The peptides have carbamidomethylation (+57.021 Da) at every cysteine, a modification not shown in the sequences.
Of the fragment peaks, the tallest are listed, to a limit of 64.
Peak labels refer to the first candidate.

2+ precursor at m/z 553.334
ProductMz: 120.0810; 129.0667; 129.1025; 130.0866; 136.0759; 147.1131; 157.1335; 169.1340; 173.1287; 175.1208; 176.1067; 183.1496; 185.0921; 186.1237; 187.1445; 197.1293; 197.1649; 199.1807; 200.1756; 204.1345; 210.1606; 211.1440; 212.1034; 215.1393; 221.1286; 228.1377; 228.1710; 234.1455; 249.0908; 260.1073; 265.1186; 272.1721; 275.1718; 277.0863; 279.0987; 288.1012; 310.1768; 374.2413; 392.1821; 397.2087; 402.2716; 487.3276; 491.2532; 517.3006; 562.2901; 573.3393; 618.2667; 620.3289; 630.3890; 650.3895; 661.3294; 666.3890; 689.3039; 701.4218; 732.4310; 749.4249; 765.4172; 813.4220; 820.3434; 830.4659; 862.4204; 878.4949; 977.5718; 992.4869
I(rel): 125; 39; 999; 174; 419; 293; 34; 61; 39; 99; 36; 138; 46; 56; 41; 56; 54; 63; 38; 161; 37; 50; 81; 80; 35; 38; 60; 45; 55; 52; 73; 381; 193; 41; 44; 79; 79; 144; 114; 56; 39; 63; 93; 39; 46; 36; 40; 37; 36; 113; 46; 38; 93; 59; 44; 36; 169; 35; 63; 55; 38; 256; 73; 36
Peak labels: y1-H2O+ = 129.10, immonium Y = 136.08, y1+ = 147.11, y8+ = 878.49, y3+ = 275.17, y1-NH3+ = 130.09, y7+ = 765.42, y2+ = 204.13, y4+ = 374.24, LN[Deamidated]Y internal = 392.18, y6+ = 650.39, VLN[Deamidated]Y internal = 491.25, b5++ = 310.18, y9+ = 977.57, y5+ = 487.33, b2+ = 228.17, y2-H2O+ = 186.12, b2-NH3+ = 211.14, b6+ = 732.43, a2+ = 200.18, b2-H2O+ = 210.16
Peptide candidates:
1. KVLN[Deamidated]YIVAGK (confidence 0.99)
Modified residues: deamidation on N4; Molecular formula: C52H88N12O14; Calculated monoisotopic mass: 1104.6543 Da; Source protein: Mitochondrial aldehyde dehydrogenase (692889, Q2F5Y9); Taxon: Bombyx mori; Neutral mass: 1104.653 Da; Stretches of unproven order: none

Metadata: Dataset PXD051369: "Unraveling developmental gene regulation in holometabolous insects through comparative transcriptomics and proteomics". Sample organism: Bombyx mori. Sample conditions: material: whole animal; time: egg, freshly laid (white); stage: egg. Proteolysis was carried out with trypsin. Acquisition details: instrument Orbitrap Exploris 480, fragmentation HCD.